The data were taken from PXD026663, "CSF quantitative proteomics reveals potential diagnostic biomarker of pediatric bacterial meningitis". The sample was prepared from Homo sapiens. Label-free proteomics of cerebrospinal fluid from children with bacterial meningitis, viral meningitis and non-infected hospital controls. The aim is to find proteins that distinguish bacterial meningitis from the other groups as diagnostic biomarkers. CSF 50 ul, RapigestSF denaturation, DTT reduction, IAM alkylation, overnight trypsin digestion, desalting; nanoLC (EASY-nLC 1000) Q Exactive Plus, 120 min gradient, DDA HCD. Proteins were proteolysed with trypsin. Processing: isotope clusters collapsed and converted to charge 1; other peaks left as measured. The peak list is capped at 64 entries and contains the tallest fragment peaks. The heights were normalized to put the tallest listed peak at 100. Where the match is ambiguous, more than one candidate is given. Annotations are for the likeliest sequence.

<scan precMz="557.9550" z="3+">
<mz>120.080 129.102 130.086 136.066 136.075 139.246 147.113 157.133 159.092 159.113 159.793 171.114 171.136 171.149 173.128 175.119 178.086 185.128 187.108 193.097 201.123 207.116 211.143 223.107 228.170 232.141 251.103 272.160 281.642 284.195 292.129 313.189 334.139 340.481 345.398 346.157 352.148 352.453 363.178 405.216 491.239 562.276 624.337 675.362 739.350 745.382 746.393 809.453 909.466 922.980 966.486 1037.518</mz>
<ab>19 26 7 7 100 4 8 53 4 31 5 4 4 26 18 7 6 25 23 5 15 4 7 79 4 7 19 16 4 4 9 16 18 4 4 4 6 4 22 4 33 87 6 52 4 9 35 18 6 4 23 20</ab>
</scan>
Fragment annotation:
136.075 immonium Y
157.133 int. AI-CO
171.114 int. VA
173.128 int. TV-CO
175.119 y(1)
185.128 int. AI
201.123 int. TV
223.107 a(2)
232.141 y(2)
251.103 b(2)
272.160 int. TVA
281.642 y(5)^2+
284.195 int. VAI
292.129 int. AGY
313.189 int. LAQ
334.139 b(3)-H2O
346.157 y(3)-NH3
352.148 b(3)
363.178 y(3)
405.216 int. IAGY
491.239 y(4)
562.276 y(5)
675.362 y(6)
745.382 b(8)-H2O
746.393 y(7)
909.466 y(8)
966.486 y(9)
1037.518 y(10)
Putative peptide: SYTVAIAGYALAQMGR - very strong
Modifications: none
Formula: C74H118N20O22S
Monoisotopic mass: 1670.8450 Da
Backbone bonds with an ion: 12 of 15
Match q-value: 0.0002
Neutral mass: 1670.843 Da